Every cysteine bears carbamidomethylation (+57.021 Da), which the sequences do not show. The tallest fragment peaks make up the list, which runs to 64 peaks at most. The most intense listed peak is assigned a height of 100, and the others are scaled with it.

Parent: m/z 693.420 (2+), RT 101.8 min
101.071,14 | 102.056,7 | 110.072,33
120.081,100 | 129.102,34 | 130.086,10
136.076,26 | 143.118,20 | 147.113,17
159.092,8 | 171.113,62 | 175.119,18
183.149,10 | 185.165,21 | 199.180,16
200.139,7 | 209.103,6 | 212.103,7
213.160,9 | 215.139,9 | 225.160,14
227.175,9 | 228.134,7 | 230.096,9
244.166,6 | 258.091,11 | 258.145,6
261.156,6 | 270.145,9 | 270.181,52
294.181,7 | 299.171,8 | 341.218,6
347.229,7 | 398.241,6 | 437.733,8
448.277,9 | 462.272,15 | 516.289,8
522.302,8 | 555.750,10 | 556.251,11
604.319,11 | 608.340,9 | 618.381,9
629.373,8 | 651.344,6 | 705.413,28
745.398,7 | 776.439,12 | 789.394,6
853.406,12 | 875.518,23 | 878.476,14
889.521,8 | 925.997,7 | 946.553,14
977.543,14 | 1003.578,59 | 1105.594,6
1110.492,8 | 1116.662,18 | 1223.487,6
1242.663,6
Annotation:
147.113: y1 +K
347.229: y3 +SI
448.277: y4 +T
618.381: y6 +GL
705.413: y7 +S
875.518: y9 +GI
946.553: y10 +A
1003.578: y11 +G
1116.662: y12 +I
171.113: b2 +VA
270.181: b3 +V
129.102: y1-H2O
130.086: y1-NH3
143.118: a2
258.145: int GIS
299.171: int IGAG
341.218: int AVIG
Best hit: VAVIGAGISGLTSIK (confidence 0.99)
Modified residues: none
Formula: C62H112N16O19
Calculated mass: 1384.8290 Da
Backbone bonds with an ion: 10 of 14
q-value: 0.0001
Protein match: Flavin-containing monooxygenase (LOC127350579, A0A8C4DPE2)
Measured neutral mass: 1384.825 Da
Likely also present: IIPPGSGIVHQVNLEYLAR [z=3] - y1 175.119, b2 227.175, y4 522.302, y5 651.344, y7 878.476, y8 977.543, y9 1105.594, y10 1242.663

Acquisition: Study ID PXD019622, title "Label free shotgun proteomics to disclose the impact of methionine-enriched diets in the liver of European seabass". The sample was obtained from Dicentrarchus labrax. The sample: material: liver; time: 85 days of feeding. Protease for the digest: trypsin. The instrument was Q Exactive.